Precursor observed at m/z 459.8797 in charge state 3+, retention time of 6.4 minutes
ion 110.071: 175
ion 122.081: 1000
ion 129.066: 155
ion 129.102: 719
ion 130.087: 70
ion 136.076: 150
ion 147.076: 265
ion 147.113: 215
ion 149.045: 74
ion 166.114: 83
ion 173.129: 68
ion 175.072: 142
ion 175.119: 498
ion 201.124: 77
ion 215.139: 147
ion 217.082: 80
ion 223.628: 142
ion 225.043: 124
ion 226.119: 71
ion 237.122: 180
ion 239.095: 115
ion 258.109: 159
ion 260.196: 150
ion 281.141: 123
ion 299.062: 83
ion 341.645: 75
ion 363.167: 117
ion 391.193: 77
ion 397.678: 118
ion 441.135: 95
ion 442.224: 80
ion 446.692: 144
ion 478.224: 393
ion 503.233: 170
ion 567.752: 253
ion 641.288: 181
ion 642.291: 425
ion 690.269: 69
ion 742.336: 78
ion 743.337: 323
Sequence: DKEISEDDDRR (prob. 99%)
Elemental formula: C53H88N18O25
Calculated mass: 1376.6168 Da
Explained intensity: 19%
Bonds covered: 7 of 10
Peaks accounted for:
175.12 → y1
166.11 → y2^2
223.63 → y3^2
281.14 → y4^2
446.69 → y7^2
503.23 → y8^2
567.75 → y9^2
226.12 → b2-H2O

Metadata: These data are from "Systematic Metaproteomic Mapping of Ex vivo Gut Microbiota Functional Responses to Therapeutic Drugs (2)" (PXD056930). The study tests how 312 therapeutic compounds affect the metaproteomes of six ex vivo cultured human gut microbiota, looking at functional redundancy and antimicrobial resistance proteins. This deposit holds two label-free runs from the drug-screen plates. The sample: organism: human gut metagenome; material: feces (ex vivo cultured gut microbiota). Enzyme used for proteolysis: trypsin. For these measurements the instrument was Orbitrap Exploris 480 and fragmentation was done by HCD.